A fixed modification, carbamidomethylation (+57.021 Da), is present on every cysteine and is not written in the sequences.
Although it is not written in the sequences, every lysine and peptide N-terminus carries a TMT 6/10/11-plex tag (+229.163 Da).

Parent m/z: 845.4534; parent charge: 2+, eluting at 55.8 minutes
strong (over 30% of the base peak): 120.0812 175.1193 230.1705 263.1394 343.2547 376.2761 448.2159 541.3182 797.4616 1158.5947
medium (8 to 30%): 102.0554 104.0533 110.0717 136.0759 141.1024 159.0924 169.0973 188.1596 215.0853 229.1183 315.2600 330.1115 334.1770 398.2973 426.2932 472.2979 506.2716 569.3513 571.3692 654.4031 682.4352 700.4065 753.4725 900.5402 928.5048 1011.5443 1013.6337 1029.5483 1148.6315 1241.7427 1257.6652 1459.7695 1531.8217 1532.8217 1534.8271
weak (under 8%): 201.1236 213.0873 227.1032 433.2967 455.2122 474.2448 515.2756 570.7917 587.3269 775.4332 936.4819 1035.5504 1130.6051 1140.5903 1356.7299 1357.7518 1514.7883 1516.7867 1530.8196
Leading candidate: IPELDMTEVVAPF
Certainty: 0.99
PTMs: only the fixed ones | Formula: C75[13C]4H125N14[15N]O23S | Calculated mass: 1688.8898 Da | Matched intensity: 48% | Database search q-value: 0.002 | Protein match: Prosaposin (PSAP, P07602) | Species: Homo sapiens | Measured neutral mass: 1688.892 Da | Cleavage: one end was not made by the enzyme | Order not shown by the fragments: P2-E3, P12-F13
Ions assigned:
| m/z | ion |
|---|---|
| 263.1394 | y2 +PF |
| 334.1770 | y3 +A |
| 343.2547 | b1 +I |
| 569.3513 | b3 +PE |
| 682.4352 | b4 +L |
| 797.4616 | b5 +D |
| 928.5048 | b6 +M |
| 1029.5483 | b7 +T |
| 1158.5947 | b8 +E |
| 1257.6652 | b9 +V |
| 1356.7299 | b10 +V |
| 1011.5443 | b7-H2O |
| 1140.5903 | b8-H2O |
| 315.2600 | a1 |
| 1130.6051 | a8 |
| 455.2122 | int PELD |
| 102.0554 | imm E |
| 104.0533 | imm M |
| 120.0812 | imm F |
| 230.1705 | tag ion |

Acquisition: The sample was sourced from Homo sapiens. Synovial tissue lysed in SDT buffer (SDS, Tris, DTT), trypsin digestion, TMT labelling, high pH reversed-phase fractionation into fractions, LC-MS/MS on Q Exactive. Experimental condition: run type: fraction series; material: synovial tissue; mixed groups: rheumatoid arthritis pools and osteoarthritis pools; extract: high pH reversed-phase peptide fraction. Digestion protease: trypsin. MS instrument: Q Exactive | fragmentation: HCD.